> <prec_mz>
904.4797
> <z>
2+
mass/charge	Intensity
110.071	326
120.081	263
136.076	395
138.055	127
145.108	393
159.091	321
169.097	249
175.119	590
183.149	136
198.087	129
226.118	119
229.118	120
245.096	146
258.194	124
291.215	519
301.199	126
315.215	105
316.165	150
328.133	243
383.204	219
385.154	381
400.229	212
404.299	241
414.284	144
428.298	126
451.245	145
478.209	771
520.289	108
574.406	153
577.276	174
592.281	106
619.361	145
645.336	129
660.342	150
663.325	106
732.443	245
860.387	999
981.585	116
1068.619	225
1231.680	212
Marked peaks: 478.21: b3 | 175.12: y1 | 136.08: immonium Y | 145.11: intact tag | 1068.62: y9 | 383.20: y3-NH3 | 400.23: y3 | 1231.68: y10 | 577.28: b4 | 981.59: y8
Candidate peptides:
* (itraq4)-MSDVYSILQNIPQR 90%
Modifications: an iTRAQ 4-plex tag on the N-terminus
Error: +1.6 ppm
Explained intensity: 34%
Bonds covered: 6 of 13
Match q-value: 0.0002
Protein's organism: Mus musculus
Neutral mass: 1806.945 Da
Residues whose order the peaks leave open: M1-D3, I7-I11, P12-Q13

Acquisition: Biological source: Mus musculus. Sample conditions: material: sperm; itraq mix: Cmtm4 knockout and wild type. Protein cleavage by trypsin. For these measurements the instrument was Q Exactive.